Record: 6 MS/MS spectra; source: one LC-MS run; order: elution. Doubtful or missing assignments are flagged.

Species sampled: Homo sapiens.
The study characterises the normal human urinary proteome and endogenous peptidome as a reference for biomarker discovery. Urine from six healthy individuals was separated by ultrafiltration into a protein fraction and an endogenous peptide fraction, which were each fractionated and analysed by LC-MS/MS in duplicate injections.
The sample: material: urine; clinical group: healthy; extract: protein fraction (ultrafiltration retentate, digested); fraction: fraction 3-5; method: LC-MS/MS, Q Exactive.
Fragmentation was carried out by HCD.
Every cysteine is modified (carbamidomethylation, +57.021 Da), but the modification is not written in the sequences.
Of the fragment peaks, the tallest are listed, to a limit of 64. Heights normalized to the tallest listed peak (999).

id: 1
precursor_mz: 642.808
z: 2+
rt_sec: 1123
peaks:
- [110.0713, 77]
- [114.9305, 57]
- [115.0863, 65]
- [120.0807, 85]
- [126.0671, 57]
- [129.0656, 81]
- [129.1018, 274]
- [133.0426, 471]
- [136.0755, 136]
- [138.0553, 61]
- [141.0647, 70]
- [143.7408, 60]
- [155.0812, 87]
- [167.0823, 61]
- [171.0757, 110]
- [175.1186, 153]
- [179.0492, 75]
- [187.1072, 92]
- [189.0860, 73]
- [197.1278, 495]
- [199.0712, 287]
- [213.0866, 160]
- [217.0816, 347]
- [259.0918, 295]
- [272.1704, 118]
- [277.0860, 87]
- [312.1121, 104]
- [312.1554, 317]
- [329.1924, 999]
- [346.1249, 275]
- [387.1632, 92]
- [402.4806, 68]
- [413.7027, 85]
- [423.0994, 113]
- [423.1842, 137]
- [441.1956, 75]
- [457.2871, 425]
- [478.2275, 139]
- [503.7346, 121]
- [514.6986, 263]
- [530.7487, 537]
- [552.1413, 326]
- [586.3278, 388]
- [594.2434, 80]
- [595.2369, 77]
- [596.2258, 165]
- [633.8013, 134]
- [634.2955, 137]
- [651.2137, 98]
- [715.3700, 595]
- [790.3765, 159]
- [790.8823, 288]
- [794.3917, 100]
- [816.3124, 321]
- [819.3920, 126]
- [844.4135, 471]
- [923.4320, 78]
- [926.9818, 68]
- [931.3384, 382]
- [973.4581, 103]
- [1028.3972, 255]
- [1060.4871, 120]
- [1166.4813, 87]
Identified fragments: y(1) +R at 175.1186, y(2) +P at 272.1704, y(3) +G at 329.1924, y(4) +K at 457.2871, y(5) +E at 586.3278, y(6) +E at 715.3700, y(7) +E at 844.4135, y(8) +E at 973.4581, y(9) +S at 1060.4871, y(9) 2+ at 530.7487, b(3) +(-17.03)-QIS at 312.1554, b(4) +E at 441.1956, y(7)-H2O 2+ at 413.7027, y(8)-H2O 2+ at 478.2275, b(4)-H2O at 423.1842, a(2) at 197.1278, precursor-H2O 2+ at 633.8013, precursor-NH3 2+ at 634.2955, GP internal at 155.0812, SE-CO internal at 189.0860, SE-H2O internal at 199.0712, SE internal at 217.0816, EE internal at 259.0918, SEE internal at 346.1249
Match: (-17.03)-QISEEEEKGPR - 99%

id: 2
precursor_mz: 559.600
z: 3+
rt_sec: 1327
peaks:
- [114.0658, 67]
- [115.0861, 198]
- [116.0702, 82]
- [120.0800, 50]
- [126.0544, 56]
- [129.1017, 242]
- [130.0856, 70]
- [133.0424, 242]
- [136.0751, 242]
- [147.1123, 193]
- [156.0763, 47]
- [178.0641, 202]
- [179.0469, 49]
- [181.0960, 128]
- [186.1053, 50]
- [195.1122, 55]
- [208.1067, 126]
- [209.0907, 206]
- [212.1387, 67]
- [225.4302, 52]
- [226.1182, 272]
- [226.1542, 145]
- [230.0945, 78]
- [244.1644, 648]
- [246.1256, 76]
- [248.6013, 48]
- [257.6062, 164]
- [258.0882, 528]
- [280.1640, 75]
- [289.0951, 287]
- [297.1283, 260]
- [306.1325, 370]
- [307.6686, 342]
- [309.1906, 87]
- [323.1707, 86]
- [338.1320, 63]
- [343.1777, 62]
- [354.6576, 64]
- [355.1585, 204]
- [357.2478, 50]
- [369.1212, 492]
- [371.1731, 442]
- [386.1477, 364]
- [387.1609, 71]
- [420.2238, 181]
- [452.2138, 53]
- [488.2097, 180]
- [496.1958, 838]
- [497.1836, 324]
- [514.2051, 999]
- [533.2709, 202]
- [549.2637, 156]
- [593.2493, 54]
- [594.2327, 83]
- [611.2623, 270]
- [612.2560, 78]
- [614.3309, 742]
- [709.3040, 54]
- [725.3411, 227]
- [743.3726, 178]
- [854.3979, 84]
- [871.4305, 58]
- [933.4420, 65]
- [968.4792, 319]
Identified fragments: y(1) +K at 147.1123, y(2) +P at 244.1644, y(3) +I at 357.2478, y(5) +PC at 614.3309, y(5) 2+ at 307.6686, y(6) +E at 743.3726, y(7) +Q at 871.4305, y(8) +P at 968.4792, y(9) 2+ +P at 533.2709, b(2) +QP at 226.1182, b(3) +C at 386.1477, b(4) +Q at 514.2051, b(5) +P at 611.2623, y(1)-H2O at 129.1017, y(1)-NH3 at 130.0856, y(2)-H2O at 226.1542, y(7)-NH3 at 854.3979, b(2)-H2O at 208.1067, b(2)-NH3 at 209.0907, b(3)-NH3 at 369.1212, b(4)-H2O at 496.1958, b(4)-NH3 at 497.1836, b(5)-H2O at 593.2493, b(5)-NH3 at 594.2327, PP internal at 195.1122, PC-CO internal at 230.0945, PC internal at 258.0882, CQ internal at 289.0951, QPP internal at 323.1707, PQE internal at 355.1585, PCI internal at 371.1731, QPPP internal at 420.2238, PPQE internal at 452.2138, PPPQE internal at 549.2637, immonium C(cam) at 133.0424
Match: QPCQPPPQEPCIPK at M+1 - 90%

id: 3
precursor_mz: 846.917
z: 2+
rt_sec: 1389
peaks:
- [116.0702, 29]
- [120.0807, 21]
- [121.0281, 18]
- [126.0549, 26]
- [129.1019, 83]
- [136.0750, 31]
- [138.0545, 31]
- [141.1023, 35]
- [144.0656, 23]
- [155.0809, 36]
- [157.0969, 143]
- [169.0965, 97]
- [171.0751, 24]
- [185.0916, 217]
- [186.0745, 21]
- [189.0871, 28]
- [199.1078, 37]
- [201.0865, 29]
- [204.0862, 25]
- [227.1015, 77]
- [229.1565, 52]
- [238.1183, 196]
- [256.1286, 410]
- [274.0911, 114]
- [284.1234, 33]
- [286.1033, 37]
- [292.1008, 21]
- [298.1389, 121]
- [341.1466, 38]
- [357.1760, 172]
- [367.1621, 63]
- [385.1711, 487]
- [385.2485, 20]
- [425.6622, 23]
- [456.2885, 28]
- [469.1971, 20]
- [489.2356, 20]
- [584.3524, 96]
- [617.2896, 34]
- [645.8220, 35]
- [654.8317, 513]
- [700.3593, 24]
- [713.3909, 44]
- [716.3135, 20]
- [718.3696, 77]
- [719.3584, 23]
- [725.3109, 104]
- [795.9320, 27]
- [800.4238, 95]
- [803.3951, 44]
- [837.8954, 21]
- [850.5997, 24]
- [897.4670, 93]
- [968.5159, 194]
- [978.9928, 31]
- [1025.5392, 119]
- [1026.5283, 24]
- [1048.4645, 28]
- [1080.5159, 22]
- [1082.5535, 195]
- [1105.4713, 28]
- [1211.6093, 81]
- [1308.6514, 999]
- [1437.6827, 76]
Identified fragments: y(2) +PL at 229.1565, y(3) +R at 385.2485, y(4) +A at 456.2885, y(6) +GA at 584.3524, y(7) +E at 713.3909, y(8) +S at 800.4238, y(10) +PA at 968.5159, y(11) +G at 1025.5392, y(12) +G at 1082.5535, y(13) +E at 1211.6093, y(14) +P at 1308.6514, y(14) 2+ at 654.8317, y(15) +E at 1437.6827, y(15) 2+ at 719.3584, y(17) 2+ +PA at 803.3951, b(2) +SP at 185.0916, b(3) +A at 256.1286, b(4) +E at 385.1711, b(8) at 725.3109, y(14)-H2O 2+ at 645.8220, b(3)-H2O at 238.1183, b(4)-H2O at 367.1621, a(2) at 157.0969, a(4) at 357.1760, precursor-H2O 2+ at 837.8954, PA-CO internal at 141.1023, GP internal at 155.0809, PA internal at 169.0965, EP-CO internal at 199.1078, AE internal at 201.0865, EP internal at 227.1015, PEG internal at 284.1234, PAE internal at 298.1389, PEGG internal at 341.1466
Match: SPAEPEGGPASEGAARPL - 99%

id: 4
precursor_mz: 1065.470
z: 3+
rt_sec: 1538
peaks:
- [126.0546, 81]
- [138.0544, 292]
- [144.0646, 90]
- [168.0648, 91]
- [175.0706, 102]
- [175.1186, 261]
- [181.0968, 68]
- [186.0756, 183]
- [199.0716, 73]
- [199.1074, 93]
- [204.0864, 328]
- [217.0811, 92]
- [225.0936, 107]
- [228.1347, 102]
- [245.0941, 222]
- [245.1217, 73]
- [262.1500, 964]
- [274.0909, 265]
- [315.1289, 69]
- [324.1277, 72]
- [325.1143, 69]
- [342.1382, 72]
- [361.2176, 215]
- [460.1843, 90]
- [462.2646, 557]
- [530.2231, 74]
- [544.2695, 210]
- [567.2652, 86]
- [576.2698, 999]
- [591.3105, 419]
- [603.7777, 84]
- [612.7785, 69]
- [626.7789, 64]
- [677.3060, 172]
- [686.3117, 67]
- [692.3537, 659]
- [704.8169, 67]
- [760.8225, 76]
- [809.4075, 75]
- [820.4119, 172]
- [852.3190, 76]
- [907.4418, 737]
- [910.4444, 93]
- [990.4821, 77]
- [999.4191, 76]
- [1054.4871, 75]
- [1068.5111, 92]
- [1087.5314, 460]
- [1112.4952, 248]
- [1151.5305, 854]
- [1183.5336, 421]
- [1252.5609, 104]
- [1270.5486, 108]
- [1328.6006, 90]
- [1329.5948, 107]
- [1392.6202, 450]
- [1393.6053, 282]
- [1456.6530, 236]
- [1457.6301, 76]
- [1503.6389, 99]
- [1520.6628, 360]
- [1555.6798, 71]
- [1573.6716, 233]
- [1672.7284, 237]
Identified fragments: y(1) +R at 175.1186, y(2) +S at 262.1500, y(3) +V at 361.2176, y(4) +T at 462.2646, y(5) +E at 591.3105, y(6) +T at 692.3537, y(7) +Q at 820.4119, y(8) +S at 907.4418, b(9) at 999.4191, b(10) +L at 1112.4952, b(11) +A at 1183.5336, b(15) at 1573.6716, b(16) +V at 1672.7284, y(2)-NH3 at 245.1217, b(5)-H2O at 530.2231, b(12)-H2O at 1252.5609, b(12)-H2O 2+ at 626.7789, a(2) at 175.0706, PT-H2O internal at 181.0968, SE-H2O internal at 199.0716, PT internal at 199.1074, SE internal at 217.0811, VQ internal at 228.1347, GEH internal at 324.1277
Match: DSPTFGEHQLASSSEVQN(+0.98)GSPMSQTETVSR - 65% / DSPTFGEHQLASSSEVQNGSPMSQTETVSR at M+1 - 15% / DSPTFGEHQLASSSEVQ(+0.98)NGSPMSQTETVSR - 10%

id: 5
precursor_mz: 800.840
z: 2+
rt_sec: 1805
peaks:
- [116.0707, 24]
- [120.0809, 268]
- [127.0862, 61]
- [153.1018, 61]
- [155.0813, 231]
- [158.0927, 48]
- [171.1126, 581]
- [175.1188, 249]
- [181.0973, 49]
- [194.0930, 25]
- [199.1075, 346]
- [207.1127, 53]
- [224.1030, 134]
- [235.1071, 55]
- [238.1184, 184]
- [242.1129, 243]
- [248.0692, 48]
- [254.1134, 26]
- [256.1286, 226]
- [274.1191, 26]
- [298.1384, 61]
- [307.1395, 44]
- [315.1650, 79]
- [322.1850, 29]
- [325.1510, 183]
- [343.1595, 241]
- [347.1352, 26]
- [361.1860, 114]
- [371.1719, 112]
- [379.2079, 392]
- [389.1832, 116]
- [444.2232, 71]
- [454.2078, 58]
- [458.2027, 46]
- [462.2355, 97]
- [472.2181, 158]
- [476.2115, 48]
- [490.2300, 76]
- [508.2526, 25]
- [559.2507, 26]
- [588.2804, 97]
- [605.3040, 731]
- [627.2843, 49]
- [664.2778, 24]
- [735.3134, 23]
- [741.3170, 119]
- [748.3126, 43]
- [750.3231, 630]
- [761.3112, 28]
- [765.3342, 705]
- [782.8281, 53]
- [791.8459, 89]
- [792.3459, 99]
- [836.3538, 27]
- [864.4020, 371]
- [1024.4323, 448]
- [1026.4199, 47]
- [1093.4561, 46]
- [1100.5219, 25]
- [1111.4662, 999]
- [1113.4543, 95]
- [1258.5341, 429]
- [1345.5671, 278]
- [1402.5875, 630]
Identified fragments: y(1) +R at 175.1188, y(2) +F at 322.1850, y(3) +G at 379.2079, y(4) +E at 508.2526, y(5) +P at 605.3040, y(6) +C at 765.3342, y(7) +V at 864.4020, y(8) +C at 1024.4323, y(9) +S at 1111.4662, y(10) +F at 1258.5341, y(11) +S at 1345.5671, y(12) +G at 1402.5875, y(13) 2+ +P at 750.3231, b(2) +TP at 199.1075, b(3) +G at 256.1286, b(4) +S at 343.1595, b(5) +F at 490.2300, b(8) +SCV at 836.3538, y(1)-NH3 at 158.0927, y(5)-NH3 at 588.2804, y(6)-NH3 at 748.3126, y(11)-H2O 2+ at 664.2778, y(13)-H2O 2+ at 741.3170, b(2)-H2O at 181.0973, b(3)-H2O at 238.1184, b(4)-H2O at 325.1510, b(5)-H2O at 472.2181, b(6)-H2O at 559.2507, a(2) at 171.1126, a(4) at 315.1650, a(5) at 462.2355, precursor-H2O 2+ at 791.8459, PG-CO internal at 127.0862, PG internal at 155.0813, SF-CO internal at 207.1127, PGS-H2O internal at 224.1030, SF internal at 235.1071, PGS internal at 242.1129, SC internal at 248.0692, SCV internal at 347.1352, PGSF internal at 389.1832, PGSFS internal at 476.2115, immonium F at 120.0809, precursor-H2O 2+ M+1 at 792.3459
Match: TPGSFSCVCPEGFR - 90%

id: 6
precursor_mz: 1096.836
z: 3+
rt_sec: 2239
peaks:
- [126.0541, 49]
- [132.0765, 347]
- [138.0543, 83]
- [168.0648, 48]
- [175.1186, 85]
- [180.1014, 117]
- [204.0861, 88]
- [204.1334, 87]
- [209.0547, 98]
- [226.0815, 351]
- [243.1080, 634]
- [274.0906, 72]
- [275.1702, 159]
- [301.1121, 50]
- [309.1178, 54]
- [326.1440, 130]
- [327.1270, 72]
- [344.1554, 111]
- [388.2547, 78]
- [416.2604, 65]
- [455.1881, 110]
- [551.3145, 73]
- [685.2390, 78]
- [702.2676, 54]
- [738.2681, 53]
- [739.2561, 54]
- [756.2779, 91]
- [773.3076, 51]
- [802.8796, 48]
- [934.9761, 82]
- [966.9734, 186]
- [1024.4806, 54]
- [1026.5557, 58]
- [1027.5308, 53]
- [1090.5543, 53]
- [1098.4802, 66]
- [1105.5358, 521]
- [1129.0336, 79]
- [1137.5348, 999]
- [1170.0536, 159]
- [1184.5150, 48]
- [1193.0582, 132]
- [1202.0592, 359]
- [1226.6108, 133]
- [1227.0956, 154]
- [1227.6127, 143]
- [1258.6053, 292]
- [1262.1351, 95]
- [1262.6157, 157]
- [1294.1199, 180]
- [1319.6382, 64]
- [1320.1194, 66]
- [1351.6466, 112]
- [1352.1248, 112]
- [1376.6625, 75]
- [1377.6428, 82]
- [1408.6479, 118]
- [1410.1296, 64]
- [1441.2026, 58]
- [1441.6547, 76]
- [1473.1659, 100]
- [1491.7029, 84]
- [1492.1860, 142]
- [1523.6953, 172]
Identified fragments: y(1) +R at 175.1186, y(3) +LQ at 416.2604, y(8) at 1090.5543, y(13) 2+ at 802.8796, y(16) 2+ +LSQ at 966.9734, y(17) 2+ +D at 1024.4806, y(19) 2+ +PE at 1137.5348, y(20) 2+ +E at 1202.0592, y(21) 2+ +L at 1258.6053, y(22) 2+ +A at 1294.1199, y(23) 2+ +D at 1351.6466, y(24) 2+ +N at 1408.6479, y(25) 2+ +E at 1473.1659, y(26) 2+ +T at 1523.6953, b(2) +NQ at 243.1080, b(3) +T at 344.1554, b(6) +END at 702.2676, b(7) +A at 773.3076, y(16)-CH4SO 2+ at 934.9761, y(19)-CH4SO 2+ at 1105.5358, y(19)-NH3 2+ at 1129.0336, y(20)-CH4SO 2+ at 1170.0536, y(20)-H2O 2+ at 1193.0582, y(23)-CH4SO 2+ at 1319.6382, y(26)-CH4SO 2+ at 1491.7029, b(2)-NH3 at 226.0815, b(3)-H2O at 326.1440, b(3)-NH3 at 327.1270, b(4)-H2O at 455.1881, b(6)-NH3 at 685.2390, b(7)-NH3 at 756.2779, NDA internal at 301.1121
Match: NQTENDALEPEDLSQAAEQDEM(+15.99)RLELQR - 99%